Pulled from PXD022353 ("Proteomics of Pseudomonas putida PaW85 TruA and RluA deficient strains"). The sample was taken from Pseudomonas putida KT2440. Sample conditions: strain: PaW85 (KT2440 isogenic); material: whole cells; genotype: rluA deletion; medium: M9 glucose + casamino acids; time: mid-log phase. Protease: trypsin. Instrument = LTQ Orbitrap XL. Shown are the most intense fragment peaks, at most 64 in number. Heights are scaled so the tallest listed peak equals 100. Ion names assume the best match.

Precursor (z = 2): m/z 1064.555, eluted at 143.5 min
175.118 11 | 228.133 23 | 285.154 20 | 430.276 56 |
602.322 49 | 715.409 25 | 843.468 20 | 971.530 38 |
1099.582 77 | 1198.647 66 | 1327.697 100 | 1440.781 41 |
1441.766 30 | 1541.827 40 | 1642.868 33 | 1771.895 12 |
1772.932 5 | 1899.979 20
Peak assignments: y1 at 175.118, y4 at 430.276, y6 at 602.322, y7 at 715.409, y8 at 843.468, y9 at 971.530, y10 at 1099.582, y11 at 1198.647, y12 at 1327.697, y13 at 1440.781, y14 at 1541.827, y15 at 1642.868, y16 at 1771.895, y18 at 1899.979, b2 at 228.133, b3 at 285.154
Assignment: VQGAETTLEVQQQLGDGVVR isolated at M+1 (prob. 0.90)
Modifications: none | Molecular formula: C89H151N27O33 | Monoisotopic mass: 2126.0968 Da | Matched intensity: 95% | Bonds covered: 15 of 19